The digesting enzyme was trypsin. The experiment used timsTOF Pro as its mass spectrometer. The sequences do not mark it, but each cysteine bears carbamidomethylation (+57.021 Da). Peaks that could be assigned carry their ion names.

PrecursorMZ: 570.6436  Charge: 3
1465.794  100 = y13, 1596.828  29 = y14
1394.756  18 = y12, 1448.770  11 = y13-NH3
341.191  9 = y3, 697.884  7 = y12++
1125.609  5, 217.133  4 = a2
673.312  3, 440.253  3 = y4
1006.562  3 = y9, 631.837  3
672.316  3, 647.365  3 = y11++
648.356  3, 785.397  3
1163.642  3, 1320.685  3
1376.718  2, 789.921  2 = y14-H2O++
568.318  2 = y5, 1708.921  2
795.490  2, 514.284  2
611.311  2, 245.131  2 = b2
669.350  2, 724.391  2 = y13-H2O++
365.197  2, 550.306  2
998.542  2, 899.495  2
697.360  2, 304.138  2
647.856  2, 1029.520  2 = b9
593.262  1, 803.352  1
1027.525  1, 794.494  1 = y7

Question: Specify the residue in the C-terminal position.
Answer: K = lysine.

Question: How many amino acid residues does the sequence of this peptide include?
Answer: 15 residues.

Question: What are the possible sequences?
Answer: LMATMRPDLIQVHGK
Confidence in the match: 0.99

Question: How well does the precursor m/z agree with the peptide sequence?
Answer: Calculated m/z: 570.6445; error: -1.6 ppm.

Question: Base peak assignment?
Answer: The peak at m/z 1465.794 is assigned to y13, which represents the last 13 residues (ATMRPDLIQVHGK), charge 1+.

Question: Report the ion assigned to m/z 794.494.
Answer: m/z 794.494 is y7: the last 7 residues (LIQVHGK), charge 1+.